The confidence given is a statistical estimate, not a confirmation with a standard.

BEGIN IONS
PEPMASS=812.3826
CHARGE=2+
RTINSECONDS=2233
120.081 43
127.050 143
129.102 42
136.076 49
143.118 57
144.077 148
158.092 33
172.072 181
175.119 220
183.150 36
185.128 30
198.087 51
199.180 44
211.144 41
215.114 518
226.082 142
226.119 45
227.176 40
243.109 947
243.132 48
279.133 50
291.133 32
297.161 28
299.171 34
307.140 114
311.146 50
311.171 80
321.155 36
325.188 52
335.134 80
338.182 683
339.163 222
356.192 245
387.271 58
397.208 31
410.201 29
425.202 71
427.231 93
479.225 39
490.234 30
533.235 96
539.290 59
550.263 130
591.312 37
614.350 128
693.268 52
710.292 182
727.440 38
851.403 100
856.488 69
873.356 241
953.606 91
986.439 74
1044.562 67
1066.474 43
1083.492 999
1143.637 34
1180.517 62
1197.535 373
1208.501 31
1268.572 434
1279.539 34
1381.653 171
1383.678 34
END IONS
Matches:
* [Carbamidomethyl]-NALANPLYC[Carbamidomethyl]PDYR (80%)
* something else (20%)
Interpreted peaks: 136.076 = immonium Y; 144.077 = a1; 158.092 = y1-NH3; 172.072 = b1; 175.119 = y1; 183.150 = PL-CO internal; 185.128 = AL internal; 211.144 = PL internal; 215.114 = a2; 226.082 = b2-NH3; 243.109 = b2; 299.171 = LAN internal; 321.155 = y2-NH3; 325.188 = NPL internal; 338.182 = y2; 339.163 = b3-NH3; 356.192 = b3; 410.201 = b4-NH3; 427.231 = b4; 533.235 = y4-NH3; 550.263 = y4; 693.268 = y5-NH3; 710.292 = y5; 873.356 = y6; 986.439 = y7; 1066.474 = y8-NH3; 1083.492 = y8; 1180.517 = y9-NH3; 1197.535 = y9; 1268.572 = y10; 1381.653 = y11

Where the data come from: Species sampled: Mus musculus. Sample conditions: strain: C57BL/6; material: knee joint cartilage; health: osteoarthritis (anterior cruciate ligament transection). Peptides were generated by digestion with trypsin. Instrument: Q Exactive HF.